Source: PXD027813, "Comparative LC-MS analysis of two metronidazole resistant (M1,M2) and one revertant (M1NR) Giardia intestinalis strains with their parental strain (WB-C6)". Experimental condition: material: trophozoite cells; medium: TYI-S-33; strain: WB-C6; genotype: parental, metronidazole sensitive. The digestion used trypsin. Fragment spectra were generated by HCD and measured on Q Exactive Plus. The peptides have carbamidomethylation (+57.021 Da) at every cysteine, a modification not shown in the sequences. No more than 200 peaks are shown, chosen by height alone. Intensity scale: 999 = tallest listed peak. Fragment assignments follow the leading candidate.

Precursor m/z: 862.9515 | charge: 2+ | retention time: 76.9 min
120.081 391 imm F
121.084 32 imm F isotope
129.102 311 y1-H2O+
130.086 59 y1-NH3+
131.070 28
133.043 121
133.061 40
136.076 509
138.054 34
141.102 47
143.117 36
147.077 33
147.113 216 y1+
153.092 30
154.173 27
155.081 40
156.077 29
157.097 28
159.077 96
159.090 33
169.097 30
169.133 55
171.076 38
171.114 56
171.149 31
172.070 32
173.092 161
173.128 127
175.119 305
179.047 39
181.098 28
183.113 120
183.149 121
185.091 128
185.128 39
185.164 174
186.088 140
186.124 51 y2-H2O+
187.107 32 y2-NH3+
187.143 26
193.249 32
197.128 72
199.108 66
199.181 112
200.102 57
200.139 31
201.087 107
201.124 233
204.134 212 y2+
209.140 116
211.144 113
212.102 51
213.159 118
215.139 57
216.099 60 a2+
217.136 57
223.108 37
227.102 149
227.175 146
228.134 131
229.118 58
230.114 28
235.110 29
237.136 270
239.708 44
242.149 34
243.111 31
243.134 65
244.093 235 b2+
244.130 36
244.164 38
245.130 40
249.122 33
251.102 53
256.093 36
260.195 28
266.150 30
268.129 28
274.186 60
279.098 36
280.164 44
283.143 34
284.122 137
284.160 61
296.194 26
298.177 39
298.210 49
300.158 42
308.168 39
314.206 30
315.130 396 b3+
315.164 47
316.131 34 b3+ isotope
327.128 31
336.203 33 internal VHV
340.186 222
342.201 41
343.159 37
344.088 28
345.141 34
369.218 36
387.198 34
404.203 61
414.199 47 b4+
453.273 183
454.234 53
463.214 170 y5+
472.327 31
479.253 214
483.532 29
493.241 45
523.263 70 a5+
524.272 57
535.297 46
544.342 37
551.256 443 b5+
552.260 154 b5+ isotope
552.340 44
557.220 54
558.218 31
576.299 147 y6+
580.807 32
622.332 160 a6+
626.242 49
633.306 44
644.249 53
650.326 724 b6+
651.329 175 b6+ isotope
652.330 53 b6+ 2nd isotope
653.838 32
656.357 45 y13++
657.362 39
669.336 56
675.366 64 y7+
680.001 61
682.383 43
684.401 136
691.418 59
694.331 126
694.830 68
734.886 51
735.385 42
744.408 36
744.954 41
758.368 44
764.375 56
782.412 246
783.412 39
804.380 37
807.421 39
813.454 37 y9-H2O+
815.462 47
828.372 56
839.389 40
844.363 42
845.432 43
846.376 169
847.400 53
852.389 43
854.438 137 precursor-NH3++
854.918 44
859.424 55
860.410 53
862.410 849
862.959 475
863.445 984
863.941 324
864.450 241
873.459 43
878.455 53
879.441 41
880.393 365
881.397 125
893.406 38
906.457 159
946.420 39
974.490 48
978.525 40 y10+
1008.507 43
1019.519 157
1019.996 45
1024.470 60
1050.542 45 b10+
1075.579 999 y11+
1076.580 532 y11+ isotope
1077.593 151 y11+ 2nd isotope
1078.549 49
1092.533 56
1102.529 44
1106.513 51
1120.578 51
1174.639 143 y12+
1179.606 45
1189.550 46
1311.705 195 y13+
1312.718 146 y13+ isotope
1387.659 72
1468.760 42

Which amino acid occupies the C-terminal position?
Lysine (K).

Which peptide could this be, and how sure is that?
- DQAVHVPFGVVLGSDGK | very high, 99%

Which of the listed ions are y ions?
y1, y2, y5, y6, y7, y10, y11, y12 and y13.

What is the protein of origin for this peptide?
arginine--tRNA ligase (GL50803_0010521, A8B9N2, Giardia intestinalis), residues 397 to 413.

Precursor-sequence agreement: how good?
Calculation gives m/z 862.9519, hence an error of -0.5 ppm.

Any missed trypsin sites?
Missed sites: 0.